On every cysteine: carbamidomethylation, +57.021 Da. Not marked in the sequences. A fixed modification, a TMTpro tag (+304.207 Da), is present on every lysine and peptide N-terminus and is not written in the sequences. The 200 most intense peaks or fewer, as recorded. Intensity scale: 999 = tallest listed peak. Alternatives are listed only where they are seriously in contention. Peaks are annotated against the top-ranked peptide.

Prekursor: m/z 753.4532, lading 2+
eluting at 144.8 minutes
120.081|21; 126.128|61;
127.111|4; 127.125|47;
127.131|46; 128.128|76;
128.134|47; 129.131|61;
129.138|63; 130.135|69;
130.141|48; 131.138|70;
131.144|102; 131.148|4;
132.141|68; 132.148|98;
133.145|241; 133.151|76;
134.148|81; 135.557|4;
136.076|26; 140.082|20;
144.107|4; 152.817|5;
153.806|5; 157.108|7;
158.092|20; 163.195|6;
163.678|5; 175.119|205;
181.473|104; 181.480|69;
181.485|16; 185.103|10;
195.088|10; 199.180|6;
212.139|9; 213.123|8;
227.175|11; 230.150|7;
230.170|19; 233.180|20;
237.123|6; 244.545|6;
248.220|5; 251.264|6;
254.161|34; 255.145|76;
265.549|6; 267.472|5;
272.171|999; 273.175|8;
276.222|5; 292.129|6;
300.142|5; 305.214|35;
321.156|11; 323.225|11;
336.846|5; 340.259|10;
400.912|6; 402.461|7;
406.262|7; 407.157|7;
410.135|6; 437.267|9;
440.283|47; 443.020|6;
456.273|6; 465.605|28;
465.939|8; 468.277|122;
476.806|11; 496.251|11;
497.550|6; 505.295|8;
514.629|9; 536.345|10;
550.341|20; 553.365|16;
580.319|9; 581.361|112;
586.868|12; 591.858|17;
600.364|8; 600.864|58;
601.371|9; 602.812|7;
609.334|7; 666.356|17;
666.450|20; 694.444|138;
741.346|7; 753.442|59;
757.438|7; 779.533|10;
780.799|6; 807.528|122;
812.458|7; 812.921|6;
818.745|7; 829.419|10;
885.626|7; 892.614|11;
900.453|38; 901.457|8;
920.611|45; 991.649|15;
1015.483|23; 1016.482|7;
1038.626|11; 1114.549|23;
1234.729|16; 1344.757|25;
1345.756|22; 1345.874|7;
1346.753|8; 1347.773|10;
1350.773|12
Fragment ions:
y1	175.119
y2	272.171
y8	812.458
y10	1038.626
b1	468.277
b2	581.361
b3	694.444
b4	807.528
b5	920.611
b6	991.649
b9	1234.729
y1-H2O	157.108
y1-NH3	158.092
y2-H2O	254.161
y2-NH3	255.145
a1	440.283
a2	553.365
a3	666.450
a4	779.533
a5	892.614
LL-CO internal	199.180
LL internal	227.175
LLL internal	340.259
immonium Y	136.076
cleaved tag	305.214
tag reporter	126.128
tag reporter	127.125
tag reporter	127.131
tag reporter	128.128
tag reporter	128.134
tag reporter	129.131
tag reporter	129.138
tag reporter	130.135
tag reporter	130.141
tag reporter	131.138
tag reporter	131.144
tag reporter	131.148
tag reporter	132.141
tag reporter	132.148
tag reporter	133.145
tag reporter	133.151
tag reporter	134.148
y2 M+1	273.175
Proposed peptide: YLLLLAAGDPR
Probability: 0.99
Mods: only the fixed ones | Molecular formula: C64[13C]7H117N15[15N]2O18 | Bond coverage: 8 of 10 | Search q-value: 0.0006 | Precursor neutral mass: 1504.892 Da | Order not shown by the fragments: A7-D9

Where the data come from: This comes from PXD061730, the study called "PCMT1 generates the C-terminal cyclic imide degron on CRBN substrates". Organisms in this study: Homo sapiens and Mus musculus. Sample details: run type: fraction series; material: hippocampus; tmt channels: wild type and Crbn knockout mice (4 each); fraction: 14. Proteolytic enzyme: trypsin. Instrument used: Orbitrap Eclipse. Fragmentation used: HCD.